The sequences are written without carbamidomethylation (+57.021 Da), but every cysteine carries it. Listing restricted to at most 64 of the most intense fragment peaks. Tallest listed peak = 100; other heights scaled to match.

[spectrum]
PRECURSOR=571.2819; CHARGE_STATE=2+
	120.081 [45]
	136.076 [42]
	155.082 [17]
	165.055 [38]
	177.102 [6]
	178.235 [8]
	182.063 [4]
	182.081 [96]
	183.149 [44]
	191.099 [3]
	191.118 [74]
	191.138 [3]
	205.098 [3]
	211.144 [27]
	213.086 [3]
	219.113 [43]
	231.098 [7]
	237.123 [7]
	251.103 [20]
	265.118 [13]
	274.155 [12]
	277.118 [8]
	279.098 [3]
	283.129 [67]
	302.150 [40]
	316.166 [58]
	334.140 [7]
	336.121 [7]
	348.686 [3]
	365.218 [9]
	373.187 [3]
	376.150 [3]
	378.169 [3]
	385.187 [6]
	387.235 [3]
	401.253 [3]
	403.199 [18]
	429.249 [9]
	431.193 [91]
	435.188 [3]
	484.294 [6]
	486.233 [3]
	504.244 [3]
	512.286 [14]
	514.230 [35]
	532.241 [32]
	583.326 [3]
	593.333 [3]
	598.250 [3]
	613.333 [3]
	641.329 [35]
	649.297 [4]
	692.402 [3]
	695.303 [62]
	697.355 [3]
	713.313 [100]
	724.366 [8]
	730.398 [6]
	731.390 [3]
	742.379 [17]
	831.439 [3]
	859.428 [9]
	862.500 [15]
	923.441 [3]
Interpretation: AFPLPGFETY
Match probability: 0.99
Not ruled out: none
Mods: none; Formula: C57H76N10O15; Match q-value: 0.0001; Protein: Serine hydroxymethyltransferase (LOC113491873, A0A7E5V9B9); Position in protein: 507-516; Taxon: Trichoplusia ni; Observed mass: 1140.549 Da; Order not shown by the fragments: A1-F2, P5-G6
What each peak is: 182.081 y_1; 283.129 y_2; 713.313 y_6; 923.441 y_8; 219.113 b_2; 316.166 b_3; 429.249 b_4; 583.326 b_6; 730.398 b_7; 859.428 b_8; 265.118 y_2-H2O; 598.250 y_5-H2O; 695.303 y_6-H2O; 191.118 a_2; 401.253 a_4; 831.439 a_8; 155.082 int. PG; 177.102 int. GF-CO; 183.149 int. PL-CO; 205.098 int. GF; 211.144 int. PL; 213.086 int. ET-H2O; 231.098 int. ET; 277.118 int. FE; 302.150 int. PGF; 334.140 int. GFE; 365.218 int. PLPG; 378.169 int. FET; 431.193 int. PGFE; 435.188 int. GFET; 512.286 int. PLPGF; 532.241 int. PGFET; 641.329 int. PLPGFE; 120.081 immonium F; 136.076 immonium Y

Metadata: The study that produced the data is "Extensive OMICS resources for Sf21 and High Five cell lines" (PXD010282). Species listed for the study: Spodoptera frugiperda and Trichoplusia ni. Sample details: strain: High Five; material: cells; extract: tryptic peptides, high pH reversed-phase prefractionated; method: MaxQuant Andromeda peak list, HCD FTMS. The proteins were cleaved with trypsin. These are deconvoluted peaks, so an ion of higher charge, the precursor included, can appear at its 1+ m/z.